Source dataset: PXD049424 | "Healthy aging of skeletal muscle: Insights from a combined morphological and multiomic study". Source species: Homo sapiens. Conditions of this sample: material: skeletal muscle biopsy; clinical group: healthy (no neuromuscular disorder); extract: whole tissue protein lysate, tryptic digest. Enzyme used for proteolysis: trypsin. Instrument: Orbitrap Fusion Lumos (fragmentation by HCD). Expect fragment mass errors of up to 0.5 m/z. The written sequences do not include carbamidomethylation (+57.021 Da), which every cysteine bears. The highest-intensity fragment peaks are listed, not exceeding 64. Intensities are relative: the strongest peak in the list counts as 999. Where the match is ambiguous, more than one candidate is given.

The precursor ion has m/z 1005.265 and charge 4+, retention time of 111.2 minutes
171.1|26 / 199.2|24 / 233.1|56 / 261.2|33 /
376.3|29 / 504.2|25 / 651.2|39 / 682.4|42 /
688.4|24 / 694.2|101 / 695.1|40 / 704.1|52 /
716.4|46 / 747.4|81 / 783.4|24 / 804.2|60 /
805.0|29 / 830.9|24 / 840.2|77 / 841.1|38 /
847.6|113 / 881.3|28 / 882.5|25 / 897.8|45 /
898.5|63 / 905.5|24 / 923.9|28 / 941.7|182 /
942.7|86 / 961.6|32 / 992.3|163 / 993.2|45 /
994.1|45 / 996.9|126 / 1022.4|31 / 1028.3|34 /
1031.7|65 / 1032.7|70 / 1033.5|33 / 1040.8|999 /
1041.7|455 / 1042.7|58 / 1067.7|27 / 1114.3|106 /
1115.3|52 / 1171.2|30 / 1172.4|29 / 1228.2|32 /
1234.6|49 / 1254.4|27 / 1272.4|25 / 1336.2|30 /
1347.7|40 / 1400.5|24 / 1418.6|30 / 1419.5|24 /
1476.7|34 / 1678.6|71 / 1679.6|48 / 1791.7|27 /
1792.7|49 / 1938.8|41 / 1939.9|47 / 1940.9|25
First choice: LFDQFFGEHLLESDLFPTSTSLSPFYLR(me)PPSFLR
Assignment confidence: likely
Fragment assignments: a2 at 233.1 | b2 at 261.2 | b3 at 376.3 | b5 at 651.2 | y18(3+) at 694.2 | y11(2+) at 704.1 | y6 at 716.4 | y12(2+) at 747.4 | y14(2+) at 847.6 | y16(2+) at 941.7 | y17(2+) at 992.3 | y18-18(2+) at 1031.7 | y18(2+) at 1040.8 | y19(2+) at 1114.3 | y30(3+) at 1172.4 | y21(2+) at 1228.2 | b10 at 1234.6 | y23(2+) at 1336.2 | b11 at 1347.7 | b12 at 1476.7 | b14 at 1678.6 | b14 iso1 at 1679.6 | b15 at 1791.7 | b31(2+) at 1792.7 | b16 at 1938.8 | b16 iso1 at 1939.9